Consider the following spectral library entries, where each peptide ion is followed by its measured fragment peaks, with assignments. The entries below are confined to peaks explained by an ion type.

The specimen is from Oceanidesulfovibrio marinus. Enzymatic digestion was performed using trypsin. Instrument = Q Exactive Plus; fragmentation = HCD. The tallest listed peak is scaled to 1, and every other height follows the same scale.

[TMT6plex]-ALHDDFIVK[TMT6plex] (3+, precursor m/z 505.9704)
{110.071, 0.142} <imm H>
{120.081, 1.000} <imm F>
{230.170, 0.214} <whole tag>
{276.178, 0.114} <b3 2+>
{333.691, 0.134} <b4 2+>
{376.275, 0.442} <y1>
{391.205, 0.795} <b5 2+>
{414.290, 0.116} <b2>
{464.739, 0.164} <b6 2+>
{475.343, 0.413} <y2>
{588.427, 0.115} <y3>
{735.496, 0.046} <y4>
{781.402, 0.049} <b5>
Confidence: 0.99

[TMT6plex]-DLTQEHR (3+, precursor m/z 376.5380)
{101.071, 0.191} <imm Q>
{102.055, 0.076} <imm E>
{110.071, 0.221} <imm H>
{156.592, 0.164} <y2 2+>
{158.092, 0.072} <y1-NH3>
{175.119, 0.567} <y1>
{212.108, 0.069} <y3-H2O 2+>
{230.170, 0.519} <whole tag>
{276.137, 0.075} <y4-H2O 2+>
{276.629, 0.157} <y4-NH3 2+>
{294.168, 0.057} <y2-H2O>
{312.177, 0.581} <y2>
{345.196, 1.000} <b1>
{423.210, 0.057} <y3-H2O>
{430.285, 0.211} <a2>
{441.220, 0.325} <y3>
{458.280, 0.685} <b2>
{541.317, 0.203} <b3-H2O>
{551.262, 0.063} <y4-H2O>
{552.251, 0.315} <y4-NH3>
{559.328, 0.230} <b3>
{569.278, 0.247} <y4>
Confidence: 0.99

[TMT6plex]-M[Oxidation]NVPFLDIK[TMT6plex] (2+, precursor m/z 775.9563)
{120.081, 0.043} <imm F>
{230.170, 0.215} <whole tag>
{376.275, 0.206} <y1>
{377.205, 0.030} <b1>
{427.250, 0.033} <b2-CH4SO>
{489.359, 0.213} <y2>
{491.248, 0.036} <b2>
{526.318, 0.104} <b3-CH4SO>
{562.320, 0.036} <a3>
{590.317, 0.089} <b3>
{604.386, 0.032} <y3>
{743.955, 1.000} <parent-CH4SO 2+>
{767.448, 0.017} <parent-NH3 2+>
{770.433, 0.015} <b5-CH4SO>
{961.592, 0.147} <y6>
{998.550, 0.056} <b7-CH4SO>
{1062.547, 0.027} <b7>
{1174.703, 0.014} <y8>
Confidence: 0.99